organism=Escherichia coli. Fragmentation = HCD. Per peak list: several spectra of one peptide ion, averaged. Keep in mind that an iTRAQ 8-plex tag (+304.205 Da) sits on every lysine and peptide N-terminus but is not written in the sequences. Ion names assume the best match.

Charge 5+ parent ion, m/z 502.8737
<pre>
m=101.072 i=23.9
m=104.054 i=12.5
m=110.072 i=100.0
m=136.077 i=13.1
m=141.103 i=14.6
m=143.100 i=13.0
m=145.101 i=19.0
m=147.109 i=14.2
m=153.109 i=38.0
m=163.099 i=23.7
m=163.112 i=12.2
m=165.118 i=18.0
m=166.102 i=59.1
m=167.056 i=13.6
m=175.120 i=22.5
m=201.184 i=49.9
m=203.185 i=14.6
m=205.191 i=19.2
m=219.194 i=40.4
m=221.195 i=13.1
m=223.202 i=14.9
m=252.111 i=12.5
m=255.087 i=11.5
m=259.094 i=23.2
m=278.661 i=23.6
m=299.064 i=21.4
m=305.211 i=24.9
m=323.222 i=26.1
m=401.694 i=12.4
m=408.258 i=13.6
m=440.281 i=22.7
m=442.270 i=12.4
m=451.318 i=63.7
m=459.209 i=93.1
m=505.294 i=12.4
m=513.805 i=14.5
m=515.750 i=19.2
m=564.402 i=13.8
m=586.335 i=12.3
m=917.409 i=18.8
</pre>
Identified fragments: 101.072 Q immonium | 104.054 M immonium | 110.072 H immonium | 252.111 internal-NH | 278.661 b2²⁺ | 305.211 intact tag | 401.694 b4²⁺ | 408.258 y4²⁺ | 442.270 b1 | 451.318 y1 | 459.209 b5²⁺ | 505.294 y6-NH3²⁺ | 513.805 y6²⁺ | 515.750 b6²⁺ | 564.402 y2 | 917.409 b5
Likeliest peptide: HNMDDILQNVPNHNIK (0.99)
Mods: only the fixed ones
Monoisotopic mass: 2509.3321 Da
Matched intensity: 47%
Protein match: NAD-dependent malic enzyme (maeA, P26616)
Protein positions: 133-148
Stretches of unproven order: M3-D4, L7-V10, P11-N12, H13-N14